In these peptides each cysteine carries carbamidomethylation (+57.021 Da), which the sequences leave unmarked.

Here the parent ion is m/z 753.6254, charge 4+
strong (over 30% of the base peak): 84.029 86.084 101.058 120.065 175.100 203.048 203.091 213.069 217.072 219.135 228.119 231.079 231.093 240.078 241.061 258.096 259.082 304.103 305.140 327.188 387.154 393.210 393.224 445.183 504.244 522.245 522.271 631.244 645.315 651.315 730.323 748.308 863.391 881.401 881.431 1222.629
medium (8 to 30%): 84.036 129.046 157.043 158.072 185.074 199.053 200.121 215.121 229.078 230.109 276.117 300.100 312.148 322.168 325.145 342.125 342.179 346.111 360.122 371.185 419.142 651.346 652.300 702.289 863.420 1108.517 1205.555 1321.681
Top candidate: SDTDTEVVVQVIEQFVNGGLETEEAFR (90%)
PTMs: none
Formula: C130H203N33O49
Calculated mass: 3010.4407 Da
Error: +10.5 ppm
Protein match: Glutamine--fructose-6-phosphate aminotransferase [isomerizing] (glmS, P0CI73)
Position in protein: 120-146
Species: Bacillus subtilis
Measured neutral mass: 3010.472 Da
Labelled peaks: 276.12 (a3); 393.22 (y3); 419.14 (b4); 522.27 (y4); 651.32 (y5); 748.31 (b7); 863.39 (y7-H2O); 863.42 (y15++); 881.40 (y7); 1108.52 (y10); 1205.56 (y11-NH3)

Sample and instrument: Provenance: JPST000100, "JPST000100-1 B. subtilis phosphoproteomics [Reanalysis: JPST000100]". The sample under study is from Bacillus subtilis. Experimental condition: extract: phosphopeptide enrichment. The digestion used trypsin. Note that the instrument was TripleTOF 5600.